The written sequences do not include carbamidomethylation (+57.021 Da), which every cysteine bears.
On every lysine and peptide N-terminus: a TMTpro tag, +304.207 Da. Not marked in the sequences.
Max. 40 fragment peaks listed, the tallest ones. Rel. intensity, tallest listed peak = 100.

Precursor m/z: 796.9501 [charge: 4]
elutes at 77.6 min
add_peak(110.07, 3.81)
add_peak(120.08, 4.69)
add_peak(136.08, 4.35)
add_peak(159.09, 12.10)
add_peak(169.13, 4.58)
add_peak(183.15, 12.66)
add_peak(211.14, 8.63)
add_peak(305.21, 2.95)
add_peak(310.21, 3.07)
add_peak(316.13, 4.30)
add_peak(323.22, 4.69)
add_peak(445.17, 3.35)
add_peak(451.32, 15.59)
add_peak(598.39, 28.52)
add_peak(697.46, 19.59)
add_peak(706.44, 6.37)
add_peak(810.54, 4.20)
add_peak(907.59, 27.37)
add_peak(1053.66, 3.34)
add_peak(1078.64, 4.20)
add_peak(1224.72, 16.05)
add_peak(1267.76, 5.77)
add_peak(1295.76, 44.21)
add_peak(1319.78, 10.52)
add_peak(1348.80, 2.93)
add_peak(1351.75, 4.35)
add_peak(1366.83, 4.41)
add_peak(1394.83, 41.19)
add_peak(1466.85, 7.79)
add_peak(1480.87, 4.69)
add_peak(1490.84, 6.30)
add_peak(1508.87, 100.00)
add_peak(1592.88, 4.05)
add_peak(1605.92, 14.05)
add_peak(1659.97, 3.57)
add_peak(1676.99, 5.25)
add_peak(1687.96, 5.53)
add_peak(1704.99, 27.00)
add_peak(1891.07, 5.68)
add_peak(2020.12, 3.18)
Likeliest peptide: KTSQGNAVNPVWEEEPIVFK
Posterior probability: 99%
Other contenders: nothing close
Modifications: only the fixed ones
Formula: C127[13C]21H233N29[15N]6O41
Cleavages seen: 14 of 19
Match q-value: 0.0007
Taxon: Rattus norvegicus
Fragment annotation:
120.08 imm F
159.09 imm W
183.15 internal PI-CO
211.14 internal PI
305.21 cleaved tag
310.21 internal PIV
316.13 internal WE
445.17 internal WEE
451.32 y1
598.39 y2
697.46 y3
810.54 y4
907.59 y5
1053.66 b4
1224.72 b6
1267.76 a7
1295.76 b7
1366.83 a8
1394.83 b8
1480.87 a9
1508.87 b9
1605.92 b10
1676.99 a11
1687.96 b11-NH3
1704.99 b11
1891.07 b12
2020.12 b13

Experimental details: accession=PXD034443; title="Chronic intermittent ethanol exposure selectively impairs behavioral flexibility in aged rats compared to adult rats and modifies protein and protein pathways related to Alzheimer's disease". The sample analysed here came from Rattus norvegicus. Conditions of this sample: material: hippocampus; time: aged (70 weeks old at start); tmt mix: ethanol gavage and water gavage rats; fraction: 6. Digestion of the proteins employed trypsin. What were the spectra measured on? Q Exactive HF.